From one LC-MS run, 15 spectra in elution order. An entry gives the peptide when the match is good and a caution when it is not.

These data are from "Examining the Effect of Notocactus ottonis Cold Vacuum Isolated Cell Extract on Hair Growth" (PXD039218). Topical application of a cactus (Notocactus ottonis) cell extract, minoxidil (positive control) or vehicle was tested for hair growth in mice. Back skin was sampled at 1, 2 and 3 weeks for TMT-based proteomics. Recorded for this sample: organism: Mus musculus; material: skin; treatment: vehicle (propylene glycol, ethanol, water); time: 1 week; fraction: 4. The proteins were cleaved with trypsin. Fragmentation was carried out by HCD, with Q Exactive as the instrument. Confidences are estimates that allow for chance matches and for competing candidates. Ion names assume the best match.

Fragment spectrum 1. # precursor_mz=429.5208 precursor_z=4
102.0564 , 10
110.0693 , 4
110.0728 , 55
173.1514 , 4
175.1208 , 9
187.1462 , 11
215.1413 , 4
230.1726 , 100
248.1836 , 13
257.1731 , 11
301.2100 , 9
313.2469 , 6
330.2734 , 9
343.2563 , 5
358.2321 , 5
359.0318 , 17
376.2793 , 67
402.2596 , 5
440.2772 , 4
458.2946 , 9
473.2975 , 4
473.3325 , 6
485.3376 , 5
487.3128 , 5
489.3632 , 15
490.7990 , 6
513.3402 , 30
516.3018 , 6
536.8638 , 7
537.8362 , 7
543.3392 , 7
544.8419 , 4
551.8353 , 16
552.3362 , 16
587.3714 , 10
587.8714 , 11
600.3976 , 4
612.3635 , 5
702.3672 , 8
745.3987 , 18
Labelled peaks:
102.0564: E immonium
110.0728: H immonium
230.1726: whole tag
257.1731: y2^2+
301.2100: b1
376.2793: y1
402.2596: a2
473.2975: int. DK[TMT6plex]
485.3376: y4^2+
513.3402: y2
543.3392: b3
551.8353: b6^2+
552.3362: b6^2+ isotope
612.3635: b4-18
745.3987: b5
Likeliest peptide: [TMT6plex]-AELSDK[TMT6plex]VHK[TMT6plex] selected as M+1 - 99%
Calculated mass: 1713.0394 Da
Bond coverage: 6 of 8
From protein: Myosin-11 (Myh11, O08638)

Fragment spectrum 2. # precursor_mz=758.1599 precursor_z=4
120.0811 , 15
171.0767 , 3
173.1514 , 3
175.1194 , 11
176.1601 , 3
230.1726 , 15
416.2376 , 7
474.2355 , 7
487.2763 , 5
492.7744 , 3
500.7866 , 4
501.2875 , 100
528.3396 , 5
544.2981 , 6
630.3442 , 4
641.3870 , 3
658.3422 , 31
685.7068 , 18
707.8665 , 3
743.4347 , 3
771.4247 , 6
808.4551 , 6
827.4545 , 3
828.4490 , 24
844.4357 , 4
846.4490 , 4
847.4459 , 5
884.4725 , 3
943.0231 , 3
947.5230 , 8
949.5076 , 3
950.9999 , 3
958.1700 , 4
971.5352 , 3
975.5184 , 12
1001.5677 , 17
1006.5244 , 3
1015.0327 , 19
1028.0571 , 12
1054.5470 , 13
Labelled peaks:
120.0811: F immonium
171.0767: int. P[Oxidation]G
175.1194: y1
230.1726: whole tag
416.2376: b2
474.2355: y4
487.2763: b3
492.7744: y7-17^2+
501.2875: y7^2+
528.3396: int. GP[Oxidation]K[TMT6plex]
544.2981: b4
630.3442: a5
641.3870: int. P[Oxidation]GP[Oxidation]K[TMT6plex]
658.3422: b5
685.7068: y16^3+
707.8665: y12^2+
743.4347: a6
771.4247: b6
808.4551: b12^2+
827.4545: int. P[Oxidation]GK[TMT6plex]P[Oxidation]GE
828.4490: b7
943.0231: y14^2+
947.5230: a8
971.5352: y15^2+
975.5184: b8
1001.5677: y7
1006.5244: b17-17^2+
1015.0327: b17^2+
1028.0571: y16^2+
Likeliest peptide: [TMT6plex]-GEAGNIGFP[Oxidation]GP[Oxidation]K[TMT6plex]GPSGDP[Oxidation]GK[TMT6plex]P[Oxidation]GER - 75% / something unlisted - 25%

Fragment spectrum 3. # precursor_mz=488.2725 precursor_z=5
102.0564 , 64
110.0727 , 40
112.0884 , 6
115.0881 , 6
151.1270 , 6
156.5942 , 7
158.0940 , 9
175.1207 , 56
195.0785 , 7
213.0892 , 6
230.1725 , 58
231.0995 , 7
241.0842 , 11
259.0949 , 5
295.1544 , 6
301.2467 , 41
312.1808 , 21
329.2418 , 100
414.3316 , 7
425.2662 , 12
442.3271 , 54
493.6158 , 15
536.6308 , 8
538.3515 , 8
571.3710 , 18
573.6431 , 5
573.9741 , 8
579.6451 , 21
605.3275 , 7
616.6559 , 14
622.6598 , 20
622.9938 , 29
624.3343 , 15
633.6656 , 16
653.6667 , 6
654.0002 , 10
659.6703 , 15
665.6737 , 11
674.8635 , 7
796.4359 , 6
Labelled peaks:
102.0564: E immonium
110.0727: H immonium
112.0884: R-17 immonium
156.5942: y2^2+
158.0940: y1-17
175.1207: y1
230.1725: whole tag
231.0995: int. EE-28
241.0842: int. EE-18
259.0949: int. EE
295.1544: y2-17
301.2467: a1
312.1808: y2
329.2418: b1
414.3316: a2
425.2662: y3
442.3271: b2
493.6158: y11^3+
536.6308: y12^3+
538.3515: y4
571.3710: b3
579.6451: y13^3+
605.3275: y9^2+
622.6598: y14^3+
622.9938: y14^3+ isotope
633.6656: b13^3+
665.6737: y15^3+
674.8635: y10-17^2+
796.4359: y6
Likeliest peptide: [TMT6plex]-VLEEEELRQEREELLHR selected as M+1 - 99%
Calculated mass: 2435.2971 Da
Bond coverage: 12 of 16
From protein: Trichohyalin (Tchh, A0A0B4J1F9)

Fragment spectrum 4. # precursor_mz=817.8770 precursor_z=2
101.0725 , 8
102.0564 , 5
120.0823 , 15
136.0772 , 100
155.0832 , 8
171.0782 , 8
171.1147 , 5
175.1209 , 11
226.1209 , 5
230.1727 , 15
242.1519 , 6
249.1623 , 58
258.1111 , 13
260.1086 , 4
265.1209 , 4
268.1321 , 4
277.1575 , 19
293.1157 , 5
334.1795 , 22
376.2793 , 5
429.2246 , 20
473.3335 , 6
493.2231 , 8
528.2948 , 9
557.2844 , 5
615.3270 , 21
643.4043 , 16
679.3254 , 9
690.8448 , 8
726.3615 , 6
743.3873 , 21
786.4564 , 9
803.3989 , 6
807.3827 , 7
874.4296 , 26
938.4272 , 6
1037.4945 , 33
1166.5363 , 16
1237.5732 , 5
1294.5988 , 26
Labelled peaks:
101.0725: Q immonium
102.0564: E immonium
136.0772: Y immonium
171.1147: int. LG
175.1209: y1
242.1519: int. LGA
249.1623: a2
258.1111: int. GAE
260.1086: int. MQ
265.1209: int. EY-28
277.1575: b2
293.1157: int. EY
334.1795: b3
429.2246: y4-64
493.2231: y4
528.2948: y5-64
615.3270: y6-64
679.3254: y6
743.3873: y7-64
807.3827: y7
874.4296: y8-64
938.4272: y8
1037.4945: y9-64
1166.5363: y10-64
1237.5732: y11-64
1294.5988: y12-64
Likeliest peptide: YLGAEYMQSVGNM[Oxidation]R - 99%
Calculated mass: 1633.7229 Da
Precursor error: +10.1 ppm
Bond coverage: 7 of 13
From protein: Serotransferrin (Tf, Q921I1)

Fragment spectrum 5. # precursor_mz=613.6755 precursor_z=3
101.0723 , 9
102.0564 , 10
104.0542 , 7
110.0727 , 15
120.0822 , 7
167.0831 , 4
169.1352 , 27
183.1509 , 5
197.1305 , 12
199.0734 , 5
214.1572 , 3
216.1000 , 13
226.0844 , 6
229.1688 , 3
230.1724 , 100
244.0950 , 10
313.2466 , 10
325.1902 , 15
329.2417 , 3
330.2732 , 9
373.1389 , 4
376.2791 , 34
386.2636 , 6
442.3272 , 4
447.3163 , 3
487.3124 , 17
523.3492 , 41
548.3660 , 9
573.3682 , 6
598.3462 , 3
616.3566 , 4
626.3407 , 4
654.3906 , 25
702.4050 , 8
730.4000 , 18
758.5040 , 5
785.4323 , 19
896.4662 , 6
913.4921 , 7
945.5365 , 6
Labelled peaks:
101.0723: Q immonium
102.0564: E immonium
104.0542: M immonium
120.0822: F immonium
216.1000: a2
226.0844: b2-18
230.1724: whole tag
244.0950: b2
325.1902: int. PVQ
373.1389: b3
376.2791: y1
523.3492: y2
598.3462: int. EEK[TMT6plex]-18
616.3566: int. EEK[TMT6plex]
654.3906: y3
702.4050: a4
730.4000: b4
785.4323: y4
896.4662: y5-17
913.4921: y5
Likeliest peptide: NEEK[TMT6plex]PVQMMFK[TMT6plex] - 99%
Calculated mass: 1837.9836 Da
Precursor error: +11.4 ppm
Bond coverage: 8 of 10

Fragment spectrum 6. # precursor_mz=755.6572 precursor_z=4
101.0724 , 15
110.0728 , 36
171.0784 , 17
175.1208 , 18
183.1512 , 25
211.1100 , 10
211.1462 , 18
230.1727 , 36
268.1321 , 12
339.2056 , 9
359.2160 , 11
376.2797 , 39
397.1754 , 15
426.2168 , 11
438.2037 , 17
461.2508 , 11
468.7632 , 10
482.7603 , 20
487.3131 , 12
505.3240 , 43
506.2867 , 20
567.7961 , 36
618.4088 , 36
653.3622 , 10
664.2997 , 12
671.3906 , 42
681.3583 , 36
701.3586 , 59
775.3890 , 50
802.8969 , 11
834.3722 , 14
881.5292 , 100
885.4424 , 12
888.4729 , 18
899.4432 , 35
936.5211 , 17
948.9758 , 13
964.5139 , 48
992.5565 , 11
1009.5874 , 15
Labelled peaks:
101.0724: Q immonium
110.0728: H immonium
230.1727: whole tag
359.2160: b1
376.2797: y1
487.3131: y2-18
505.3240: y2
506.2867: b2
618.4088: y3
775.3890: b5
888.4729: b6
Likeliest peptide: [TMT6plex]-EFPGDLPEHTNHLSLQNNQLEK[TMT6plex] selected as M+1 - 85% / something unlisted - 15%
Calculated mass: 3017.5612 Da
Bond coverage: 7 of 21
From protein: Podocan (Podn, Q7TQ62)

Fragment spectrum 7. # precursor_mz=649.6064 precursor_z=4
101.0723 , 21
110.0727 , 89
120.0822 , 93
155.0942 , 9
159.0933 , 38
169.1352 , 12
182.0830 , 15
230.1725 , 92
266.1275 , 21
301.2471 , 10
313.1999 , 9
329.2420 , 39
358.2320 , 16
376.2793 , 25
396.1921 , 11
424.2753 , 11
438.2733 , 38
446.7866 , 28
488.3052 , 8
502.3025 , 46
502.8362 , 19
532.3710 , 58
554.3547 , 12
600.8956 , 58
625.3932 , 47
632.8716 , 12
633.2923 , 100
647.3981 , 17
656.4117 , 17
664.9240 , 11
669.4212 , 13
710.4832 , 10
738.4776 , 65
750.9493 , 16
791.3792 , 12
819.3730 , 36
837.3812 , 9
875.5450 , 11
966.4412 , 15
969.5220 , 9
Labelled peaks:
101.0723: Q immonium
120.0822: F immonium
159.0933: W immonium
230.1725: whole tag
358.2320: b1
376.2793: y1
502.8362: y5^2+
532.3710: y3
600.8956: y7^2+
633.2923: b3
647.3981: y4
656.4117: y8-17^2+
664.9240: y8^2+
669.4212: int. PVK[TMT6plex]N[Deamidated]
750.9493: y10^2+
791.3792: a4
819.3730: b4
966.4412: b5
Likeliest peptide: [TMT6plex]-QC[Carbamidomethyl]DWFQGDQPVK[TMT6plex]N[Deamidated]GVK[TMT6plex] selected as M+1 - 80% / something unlisted - 20%

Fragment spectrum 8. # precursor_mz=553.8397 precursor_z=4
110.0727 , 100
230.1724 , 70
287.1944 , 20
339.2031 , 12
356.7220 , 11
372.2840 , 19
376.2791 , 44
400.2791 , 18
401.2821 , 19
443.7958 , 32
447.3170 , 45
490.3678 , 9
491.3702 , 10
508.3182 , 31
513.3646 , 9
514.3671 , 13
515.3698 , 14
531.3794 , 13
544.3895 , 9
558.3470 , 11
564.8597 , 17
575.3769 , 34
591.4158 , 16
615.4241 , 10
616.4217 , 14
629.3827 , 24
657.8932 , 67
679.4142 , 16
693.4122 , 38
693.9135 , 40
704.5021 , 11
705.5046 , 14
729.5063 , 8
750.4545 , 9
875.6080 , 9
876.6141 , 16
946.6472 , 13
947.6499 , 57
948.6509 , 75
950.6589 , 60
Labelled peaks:
110.0727: H immonium
230.1724: whole tag
356.7220: y4^2+
376.2791: y1
443.7958: b4^2+
447.3170: y2
508.3182: b5^2+
558.3470: y3-17
564.8597: b6^2+
575.3769: y3
629.3827: b7^2+
657.8932: b8^2+
693.4122: b9^2+
693.9135: b9^2+ isotope
Likeliest peptide: [TMT6plex]-AK[TMT6plex]LDELEGALHQAK[TMT6plex] selected as M+2 - 99%
Calculated mass: 2209.3039 Da
Bond coverage: 10 of 13
From protein: Keratin, type II cytoskeletal 71 (Krt71, Q9R0H5)

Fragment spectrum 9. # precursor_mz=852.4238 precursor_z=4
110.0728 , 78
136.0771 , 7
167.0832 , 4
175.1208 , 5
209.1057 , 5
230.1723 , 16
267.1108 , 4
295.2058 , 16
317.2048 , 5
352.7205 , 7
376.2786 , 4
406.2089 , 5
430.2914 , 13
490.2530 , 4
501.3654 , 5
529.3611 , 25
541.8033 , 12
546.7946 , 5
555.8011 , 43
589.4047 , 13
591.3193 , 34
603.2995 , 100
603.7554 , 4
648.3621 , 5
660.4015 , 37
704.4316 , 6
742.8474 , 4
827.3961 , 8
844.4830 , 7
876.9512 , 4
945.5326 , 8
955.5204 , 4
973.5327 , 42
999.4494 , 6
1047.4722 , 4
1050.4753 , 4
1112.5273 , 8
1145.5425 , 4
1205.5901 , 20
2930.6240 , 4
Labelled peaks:
110.0728: H immonium
136.0771: Y immonium
175.1208: y1
209.1057: int. HA
230.1723: whole tag
267.1108: int. EH
295.2058: y3^2+
317.2048: b1
352.7205: y4^2+
430.2914: b2
490.2530: y6^2+
501.3654: a3
529.3611: b3
546.7946: b8-18^2+
555.8011: b8^2+
589.4047: y3
591.3193: b9^2+
603.2995: y8^2+
660.4015: b4
704.4316: y4
827.3961: y12^2+
844.4830: b6
945.5326: a7
955.5204: b7-18
973.5327: b7
999.4494: y15^2+
1047.4722: y16-17^2+
1112.5273: y17^2+
1205.5901: y8
Likeliest peptide: [TMT6plex]-SLVMPSEHAILDNDGLYDPEC[Carbamidomethyl]DDK[TMT6plex]GR selected as M+2 - 70% / [TMT6plex]-SLVMPSEHAILDN[Deamidated]DGLYDPEC[Carbamidomethyl]DDK[TMT6plex]GR selected as M+1 - 30%
Deamidation and a 13C precursor both add about 1 Da.
From protein: Tumor-associated calcium signal transducer 2 (Tacstd2, Q8BGV3)

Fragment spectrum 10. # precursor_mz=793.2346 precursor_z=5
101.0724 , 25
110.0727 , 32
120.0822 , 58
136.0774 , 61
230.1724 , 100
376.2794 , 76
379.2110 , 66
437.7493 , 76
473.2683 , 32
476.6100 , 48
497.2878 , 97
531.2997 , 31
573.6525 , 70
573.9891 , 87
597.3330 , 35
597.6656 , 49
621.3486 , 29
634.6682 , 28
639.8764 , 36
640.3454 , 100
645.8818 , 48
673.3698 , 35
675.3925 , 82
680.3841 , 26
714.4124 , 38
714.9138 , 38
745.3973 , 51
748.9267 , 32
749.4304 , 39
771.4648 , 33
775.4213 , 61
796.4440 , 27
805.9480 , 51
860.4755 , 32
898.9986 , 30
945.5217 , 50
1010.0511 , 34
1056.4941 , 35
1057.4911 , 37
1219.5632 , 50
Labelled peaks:
110.0727: H immonium
120.0822: F immonium
136.0774: Y immonium
230.1724: whole tag
376.2794: y1
476.6100: b8^3+
597.6656: b11^3+
639.8764: y7^2+
645.8818: b7^2+
675.3925: y8^2+
714.4124: b8^2+
714.9138: b8^2+ isotope
748.9267: y9^2+
749.4304: y9^2+ isotope
805.9480: y10^2+
860.4755: b10^2+
898.9986: y12^2+
1010.0511: b13^2+
Likeliest peptide: [TMT6plex]-FLEEAK[TMT6plex]NHYQ[Deamidated]AEVFSVNFAESEEAK[TMT6plex]K[TMT6plex] - 45% / [TMT6plex]-FLEEAK[TMT6plex]N[Deamidated]HYQAEVFSVNFAESEEAK[TMT6plex]K[TMT6plex] - 30% / something unlisted - 25%
The site of the modification is ambiguous.

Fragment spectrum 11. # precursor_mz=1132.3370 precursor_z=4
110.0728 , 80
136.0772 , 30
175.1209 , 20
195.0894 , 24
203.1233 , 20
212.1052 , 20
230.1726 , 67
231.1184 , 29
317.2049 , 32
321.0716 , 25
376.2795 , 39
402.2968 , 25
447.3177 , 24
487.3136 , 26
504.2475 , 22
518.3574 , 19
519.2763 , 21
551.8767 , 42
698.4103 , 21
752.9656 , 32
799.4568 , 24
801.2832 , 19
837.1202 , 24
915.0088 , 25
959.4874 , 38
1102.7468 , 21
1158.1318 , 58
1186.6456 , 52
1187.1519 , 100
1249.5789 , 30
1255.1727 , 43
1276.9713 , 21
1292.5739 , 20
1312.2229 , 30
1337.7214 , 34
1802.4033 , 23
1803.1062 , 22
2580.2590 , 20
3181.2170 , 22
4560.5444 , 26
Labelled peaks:
110.0728: H immonium
136.0772: Y immonium
195.0894: int. HG
212.1052: int. PN
230.1726: whole tag
317.2049: b1
376.2795: y1
402.2968: a2
447.3177: y2
487.3136: b3
518.3574: y3
551.8767: y6^2+
698.4103: b5
752.9656: y10^2+
799.4568: b6
837.1202: y18^3+
959.4874: b7
1102.7468: y6
1158.1318: y16^2+
1186.6456: y17^2+
1187.1519: y17^2+ isotope
1255.1727: y18^2+
Likeliest peptide: [TMT6plex]-SLGPNTC[Carbamidomethyl]SSN[Deamidated]GSSLYFIHGPNLYC[Carbamidomethyl]YSSIDK[TMT6plex]LNAAK[TMT6plex] selected as M+2 - 85% / something unlisted - 15%
Calculated mass: 4523.2710 Da
Bond coverage: 13 of 34
From protein: Hemopexin (Hpx, Q91X72)

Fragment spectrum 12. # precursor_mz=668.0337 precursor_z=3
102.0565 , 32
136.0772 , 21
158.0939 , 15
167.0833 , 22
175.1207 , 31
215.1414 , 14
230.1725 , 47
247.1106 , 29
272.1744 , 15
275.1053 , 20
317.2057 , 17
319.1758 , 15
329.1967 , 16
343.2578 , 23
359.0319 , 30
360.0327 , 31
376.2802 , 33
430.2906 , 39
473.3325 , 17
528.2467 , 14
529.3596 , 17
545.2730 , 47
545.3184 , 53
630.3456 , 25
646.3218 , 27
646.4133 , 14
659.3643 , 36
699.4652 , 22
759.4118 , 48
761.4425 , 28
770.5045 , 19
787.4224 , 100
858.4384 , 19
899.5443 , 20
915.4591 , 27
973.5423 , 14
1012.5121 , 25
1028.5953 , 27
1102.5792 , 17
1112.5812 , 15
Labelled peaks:
102.0565: E immonium
158.0939: y1-17
175.1207: y1
215.1414: int. TL
230.1725: whole tag
317.2057: b1
319.1758: y3
430.2906: b2
528.2467: y5-17
545.2730: y5
545.3184: b3
646.3218: y6
659.3643: b4
759.4118: y7
787.4224: b5
973.5423: y9
1102.5792: y10
1112.5812: b8-18
Likeliest peptide: [TMT6plex]-SLN[Deamidated]NQIETLLTPEGSR - 95%
Calculated mass: 2001.0581 Da
Precursor error: +10.5 ppm
Bond coverage: 12 of 15
From protein: Collagen alpha-2(I) chain (Col1a2, Q01149)

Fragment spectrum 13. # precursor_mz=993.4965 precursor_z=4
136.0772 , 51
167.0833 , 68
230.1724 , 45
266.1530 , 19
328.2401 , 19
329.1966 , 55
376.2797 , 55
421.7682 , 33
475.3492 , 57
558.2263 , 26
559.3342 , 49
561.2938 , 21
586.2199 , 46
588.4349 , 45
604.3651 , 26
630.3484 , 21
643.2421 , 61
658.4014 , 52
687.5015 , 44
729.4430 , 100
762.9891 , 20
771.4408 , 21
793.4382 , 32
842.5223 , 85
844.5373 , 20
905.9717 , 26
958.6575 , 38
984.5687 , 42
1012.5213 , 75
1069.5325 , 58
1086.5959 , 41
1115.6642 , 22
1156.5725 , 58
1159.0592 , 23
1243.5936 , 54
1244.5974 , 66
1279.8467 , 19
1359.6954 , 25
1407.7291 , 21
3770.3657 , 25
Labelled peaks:
136.0772: Y immonium
230.1724: whole tag
376.2797: y1
475.3492: y2
559.3342: b3
588.4349: y3
658.4014: b4
687.5015: y4
729.4430: b5
793.4382: y13^2+
842.5223: b6
905.9717: y15-18^2+
958.6575: y7
1086.5959: b8
1159.0592: y19^2+
1359.6954: b11
Likeliest peptide: [TMT6plex]-LTDVAIEDSGEYMC[Carbamidomethyl]EAQNEAGSDHC[Carbamidomethyl]TGIVIVK[TMT6plex] selected as M+1 - 85% / something unlisted - 15%
Calculated mass: 3968.8848 Da
Bond coverage: 13 of 31
From protein: Titin (Ttn, A2ASS6)

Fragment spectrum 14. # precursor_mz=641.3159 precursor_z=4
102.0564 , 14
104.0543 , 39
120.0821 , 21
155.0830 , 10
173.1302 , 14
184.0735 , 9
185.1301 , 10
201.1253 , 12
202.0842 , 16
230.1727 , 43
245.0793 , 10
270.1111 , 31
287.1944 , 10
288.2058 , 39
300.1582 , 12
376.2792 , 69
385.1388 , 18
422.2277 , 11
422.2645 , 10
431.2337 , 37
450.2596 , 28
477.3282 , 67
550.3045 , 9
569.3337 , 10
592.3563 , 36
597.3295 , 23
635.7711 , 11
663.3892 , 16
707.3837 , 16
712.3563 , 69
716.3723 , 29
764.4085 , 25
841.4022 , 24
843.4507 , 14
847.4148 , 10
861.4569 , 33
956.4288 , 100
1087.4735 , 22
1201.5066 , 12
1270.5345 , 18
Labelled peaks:
102.0564: E immonium
104.0543: M immonium
120.0821: F immonium
155.0830: int. PG
173.1302: int. SI-28
184.0735: int. NS-18
185.1301: int. LA
201.1253: int. SI
202.0842: int. NS
230.1727: whole tag
245.0793: int. DE
270.1111: int. DPG
287.1944: b1
300.1582: int. LAD
376.2792: y1
385.1388: int. DPGD
422.2277: y6-18^2+
422.2645: a2
431.2337: y6^2+
450.2596: b2
477.3282: y2
569.3337: a3
592.3563: y3
597.3295: b3
707.3837: y4
712.3563: b4
764.4085: y5
841.4022: b5
843.4507: y6-18
861.4569: y6
956.4288: b6
1087.4735: b7
1201.5066: b8
1270.5345: b9-18
Likeliest peptide: [TMT6plex]-GYFDEDMNSILADPGDDTK[TMT6plex] selected as M+1 - 99%
Calculated mass: 2560.2045 Da
Bond coverage: 14 of 18
From protein: Epiplakin (Eppk1, Q8R0W0)

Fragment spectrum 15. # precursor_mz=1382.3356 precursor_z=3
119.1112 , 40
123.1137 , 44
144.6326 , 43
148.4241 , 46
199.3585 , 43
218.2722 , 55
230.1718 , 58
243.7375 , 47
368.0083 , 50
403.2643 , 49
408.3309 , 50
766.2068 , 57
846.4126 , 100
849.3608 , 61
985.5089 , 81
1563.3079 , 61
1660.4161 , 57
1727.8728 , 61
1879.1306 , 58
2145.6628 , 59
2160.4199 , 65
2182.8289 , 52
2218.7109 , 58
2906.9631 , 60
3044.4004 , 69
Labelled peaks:
230.1718: whole tag
846.4126: b6
985.5089: y15^2+
Likeliest peptide: [TMT6plex]-DLGTDDLGTYSC[Carbamidomethyl]DVTDTDGIASSYLIDEEEMK[TMT6plex]R selected as M+2 - 60% / something unlisted - 40%